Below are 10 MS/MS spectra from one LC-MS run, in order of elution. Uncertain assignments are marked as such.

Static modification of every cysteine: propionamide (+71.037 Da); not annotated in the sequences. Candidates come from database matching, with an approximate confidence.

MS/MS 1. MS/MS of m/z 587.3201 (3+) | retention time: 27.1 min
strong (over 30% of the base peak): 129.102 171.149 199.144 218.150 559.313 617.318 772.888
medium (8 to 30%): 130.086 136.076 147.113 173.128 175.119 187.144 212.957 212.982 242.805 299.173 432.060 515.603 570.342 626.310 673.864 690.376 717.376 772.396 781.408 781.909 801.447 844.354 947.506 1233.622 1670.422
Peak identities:
147.113,y1 +K
218.150,y2 +A
947.506,y8
1233.622,y11 +SAQ
617.318,y11^2
673.864,y12^2 +I
717.376,y13^2 +S
781.408,y14^2 +Q
199.144,b2 +VV
129.102,y1-H2O
130.086,y1-NH3
801.447,y7-NH3
772.396,y14-H2O^2
772.888,y14-NH3^2
171.149,a2
781.909,y14^2 M+1
Rank 1: VVQSISAQQ(deam)EKETIAK, probability 80% or other, probability 20%
Observed mass: 1758.938 Da

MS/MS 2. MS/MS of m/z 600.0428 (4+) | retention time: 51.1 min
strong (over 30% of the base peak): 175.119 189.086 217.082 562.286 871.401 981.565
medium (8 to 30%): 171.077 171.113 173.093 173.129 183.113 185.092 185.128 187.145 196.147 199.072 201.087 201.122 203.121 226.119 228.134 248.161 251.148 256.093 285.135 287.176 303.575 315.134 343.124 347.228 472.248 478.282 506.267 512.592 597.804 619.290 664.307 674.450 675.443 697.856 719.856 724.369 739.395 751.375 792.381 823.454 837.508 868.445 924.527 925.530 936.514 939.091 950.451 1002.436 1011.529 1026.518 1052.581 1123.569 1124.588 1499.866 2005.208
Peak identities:
175.119,y1 +R
739.395,y6
868.445,y7 +E
1026.518,y9 +SA
1123.569,y10 +P
562.286,y10^2
597.804,y11^2 +A
697.856,y13^2 +VT
285.135,b2 +FH
871.401,b8
1002.436,b9 +M
Rank 1: FHDSSSPLMVTAPSAEAHWAVR isolated at M+1, probability 90%
Elemental formula: C106H158N30O32S
Protein match: Epidermal growth factor receptor substrate 15-like 1 (EPS15L1, A0A3Q1MMI6)
Residues: 185-206
Observed mass: 2396.142 Da (M+1 peak)

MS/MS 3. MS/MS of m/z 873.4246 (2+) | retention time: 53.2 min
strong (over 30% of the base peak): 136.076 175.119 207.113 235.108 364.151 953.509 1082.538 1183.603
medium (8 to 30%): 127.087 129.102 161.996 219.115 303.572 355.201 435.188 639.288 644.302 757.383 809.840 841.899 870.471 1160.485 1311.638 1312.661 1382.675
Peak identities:
175.119,y1 +R
644.302,y4 +E(me)YY
757.383,y5 +L
953.509,y7 +PV
1082.538,y8 +E
1183.603,y9 +T
1311.638,y10 +Q
1382.675,y11 +A
235.108,b2 +AY
364.151,b3 +E
435.188,b4 +A
207.113,a2
136.076,imm(Y)
Rank 1: AYEAQTEPVLE(me)YYR, probability 85% or other, probability 15%
Elemental formula: C80H116N18O26
Precursor mass error: +2.2 ppm
Protein match: GTP:AMP phosphotransferase AK3, mitochondrial (AK3, P08760)
Residues: 175-188
Observed mass: 1744.835 Da

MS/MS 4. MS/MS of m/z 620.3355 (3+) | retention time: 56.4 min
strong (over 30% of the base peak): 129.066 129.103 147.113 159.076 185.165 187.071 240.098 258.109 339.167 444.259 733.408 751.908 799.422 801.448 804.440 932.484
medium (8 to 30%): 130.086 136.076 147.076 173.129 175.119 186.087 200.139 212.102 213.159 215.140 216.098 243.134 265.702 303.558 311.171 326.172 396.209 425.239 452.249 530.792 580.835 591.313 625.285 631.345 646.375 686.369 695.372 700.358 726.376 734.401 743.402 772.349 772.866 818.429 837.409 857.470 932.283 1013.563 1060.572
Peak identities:
147.113,y1 +K
591.313,y4 +EW(ox)L
932.484,y7 +NNI
1060.572,y8 +K
530.792,y8^2
695.372,y11^2 +ETV
751.908,y12^2 +L
801.448,y13^2 +V
258.109,b2 +EQ
700.358,b6
799.422,b7 +V
129.103,y1-H2O
130.086,y1-NH3
444.259,y3-H2O
686.369,y11-H2O^2
743.402,y12-NH3^2
240.098,b2-H2O
339.167,b3-H2O
452.249,b4-H2O
185.165,internal VL-CO
213.159,internal VL
215.140,internal LE-CO
243.134,internal LE
Rank 1: EQVLETVKNNIEW(ox)LK, probability 70% or other, probability 30%
Observed mass: 1857.985 Da

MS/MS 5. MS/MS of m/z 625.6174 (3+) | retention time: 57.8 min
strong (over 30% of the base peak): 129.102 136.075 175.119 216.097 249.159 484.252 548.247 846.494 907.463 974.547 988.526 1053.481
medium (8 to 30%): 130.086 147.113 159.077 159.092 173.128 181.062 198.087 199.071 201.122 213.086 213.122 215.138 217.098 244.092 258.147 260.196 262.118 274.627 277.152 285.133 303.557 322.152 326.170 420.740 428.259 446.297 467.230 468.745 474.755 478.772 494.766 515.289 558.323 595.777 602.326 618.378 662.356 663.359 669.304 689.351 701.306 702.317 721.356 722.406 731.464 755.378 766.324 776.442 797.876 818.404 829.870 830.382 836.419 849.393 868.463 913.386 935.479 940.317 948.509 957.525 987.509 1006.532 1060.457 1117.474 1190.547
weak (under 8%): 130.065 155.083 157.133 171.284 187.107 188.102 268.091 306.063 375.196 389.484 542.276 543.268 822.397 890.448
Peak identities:
175.119,y1 +R
322.152,y2 +M(ox)
548.247,y4 +PE
274.627,y4^2
766.324,y6 +SM
913.386,y7 +F
1060.457,y8 +F
1117.474,y9 +G
701.306,y11^2 +FH
829.870,y14^2 +SAV
216.097,b2 +SQ
217.098,y3-H2O^2
484.252,y4-CH4SO
702.317,y6-CH4SO
849.393,y7-CH4SO
1053.481,y9-CH4SO
669.304,y11-CH4SO^2
797.876,y14-CH4SO^2
198.087,b2-H2O
199.071,b2-NH3
188.102,a2
Rank 1: SQSAVFHGFFSMPEM(ox)R isolated at M+1, probability 99%
Elemental formula: C83H120N22O24S2
Protein match: Integrin alpha-3 (ITGA3, F1MMS9)
Residues: 533-548
Observed mass: 1873.830 Da (M+1 peak)

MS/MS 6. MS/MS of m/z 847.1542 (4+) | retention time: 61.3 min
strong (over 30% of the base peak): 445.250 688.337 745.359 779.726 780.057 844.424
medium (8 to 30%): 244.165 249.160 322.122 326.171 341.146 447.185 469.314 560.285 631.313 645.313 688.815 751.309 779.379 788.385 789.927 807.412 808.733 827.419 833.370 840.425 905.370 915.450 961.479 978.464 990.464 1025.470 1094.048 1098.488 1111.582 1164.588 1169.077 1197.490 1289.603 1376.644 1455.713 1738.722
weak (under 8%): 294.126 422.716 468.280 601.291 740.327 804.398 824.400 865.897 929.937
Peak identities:
445.250,y4
560.285,y5 +D
631.313,y6 +A
688.337,y7 +G
745.359,y8 +G
844.424,y9 +V
422.716,y9^2
915.450,y10 +A
1455.713,y16
1094.048,y23^2
322.122,b2 +CF
751.309,b6
905.370,b8 +PG
1197.490,b10 +YE
788.385,y17-NH3^2
294.126,a2
326.171,internal PEV
341.146,internal PGGE
447.185,internal PGYE
Rank 1: CFSIDNPGYEPEVVAVHPGGETVAVGGADGNVR isolated at M+2, probability 90%
Elemental formula: C146H223N41O50S
Protein match: WD repeat-containing protein 1 (WDR1, Q2KJH4)
Residues: 438-470
Observed mass: 3384.588 Da (M+2 peak)

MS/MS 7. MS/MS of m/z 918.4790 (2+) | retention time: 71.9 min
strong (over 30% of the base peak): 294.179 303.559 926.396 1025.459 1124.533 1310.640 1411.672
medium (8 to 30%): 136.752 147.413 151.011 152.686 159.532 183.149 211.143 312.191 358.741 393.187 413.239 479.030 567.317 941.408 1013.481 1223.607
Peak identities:
393.187,y2 +W(diox)R
926.396,y7
1025.459,y8 +V
1124.533,y9 +V
1223.607,y10 +V
1310.640,y11 +S
1411.672,y12 +T
211.143,b2 +LP
312.191,b3 +T
294.179,b3-H2O
183.149,a2
413.239,internal PTIT
Rank 1: LPTITSVVVPTGYDW(diox)R, probability 90%
Elemental formula: C84H130N20O26
Precursor mass error: -1.7 ppm
Protein match: Alanine--glyoxylate aminotransferase (AGXT, A7MBF1)
Residues: 340-355
Observed mass: 1834.943 Da

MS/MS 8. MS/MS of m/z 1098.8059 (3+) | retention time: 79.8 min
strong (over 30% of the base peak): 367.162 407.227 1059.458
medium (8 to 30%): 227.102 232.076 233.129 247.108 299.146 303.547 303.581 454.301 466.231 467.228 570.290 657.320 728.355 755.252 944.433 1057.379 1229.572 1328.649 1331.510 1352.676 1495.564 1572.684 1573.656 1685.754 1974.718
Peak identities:
407.227,y3 +PYK
570.290,y4 +Y
657.320,y5 +S
728.355,y6 +A
944.433,y8 +SE
1059.458,y9 +D
1229.572,y11 +GI
1572.684,y14 +DNN
1685.754,y15 +I
232.076,b2 +GC
755.252,b7
1331.510,b12
Rank 1: GCN(deam)GGFM(ox)TEAFQYIIDNNGIDSEASYPYK isolated at M+2, probability 85% or other, probability 15%
Elemental formula: C144H206N34O51S2
Protein match: Cathepsin S (CTSS, P25326)
Residues: 179-207
Observed mass: 3293.396 Da (M+2 peak)

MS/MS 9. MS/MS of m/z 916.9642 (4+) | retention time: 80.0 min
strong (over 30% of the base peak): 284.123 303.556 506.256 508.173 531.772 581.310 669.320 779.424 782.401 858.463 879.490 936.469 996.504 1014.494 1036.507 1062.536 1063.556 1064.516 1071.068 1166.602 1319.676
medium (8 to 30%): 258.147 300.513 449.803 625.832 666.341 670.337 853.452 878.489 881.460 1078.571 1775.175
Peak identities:
506.256,y5
669.320,y6 +Y
782.401,y7 +L
881.460,y8 +V
996.504,y9 +D
1166.602,y11 +GI
1014.494,y18^2
666.341,b5
779.424,b6 +L
878.489,b7 +V
625.832,b11^2
1063.556,b20^2
258.147,y2-NH3
1062.536,b9-H2O
531.772,b9-H2O^2
581.310,b10-H2O^2
1319.676,b12-H2O
879.490,b7 M+1
Rank 1: HQCLLLVDSVASLGGAPVYMDQQGIDVLYSGSQK isolated at M+2, probability 90%
Elemental formula: C160H256N42O52S2
Protein match: Alanine--glyoxylate aminotransferase (AGXT, A7MBF1)
Residues: 198-231
Observed mass: 3663.828 Da (M+2 peak)

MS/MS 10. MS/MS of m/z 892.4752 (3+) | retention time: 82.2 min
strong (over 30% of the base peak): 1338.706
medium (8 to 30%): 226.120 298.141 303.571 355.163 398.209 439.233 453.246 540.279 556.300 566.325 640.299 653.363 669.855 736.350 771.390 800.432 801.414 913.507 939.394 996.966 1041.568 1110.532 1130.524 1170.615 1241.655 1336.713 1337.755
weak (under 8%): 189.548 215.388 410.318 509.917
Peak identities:
439.233,y3 +TYR
540.279,y4 +T
653.363,y5 +L
800.432,y6 +F
913.507,y7 +L
1041.568,y9 +GA
1170.615,y10 +E
1241.655,y11 +A
1338.706,y12 +P
669.855,y12^2
771.390,b8
1336.713,b14
640.299,b7-H2O
226.120,internal PQ
298.141,internal PAE
355.163,internal PAEG
Rank 1: EEATGGLLGGPQLLPAEGALFLTTYR isolated at M+1, probability 90%
Elemental formula: C121H192N30O38
Protein match: SET binding factor 2 (SBF2, A0A3Q1ML04)
Residues: 899-924
Observed mass: 2674.404 Da (M+1 peak)

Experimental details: The origin of the sample is Bos taurus. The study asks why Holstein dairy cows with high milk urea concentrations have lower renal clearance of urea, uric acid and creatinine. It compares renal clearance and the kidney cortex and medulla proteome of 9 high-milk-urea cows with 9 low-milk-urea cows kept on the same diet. Sample details: strain: German Holstein; material: kidney cortex and medulla; medium: total mixed ration, 15% crude protein. Enzymatic digestion was performed using trypsin. Run on Q Exactive HF.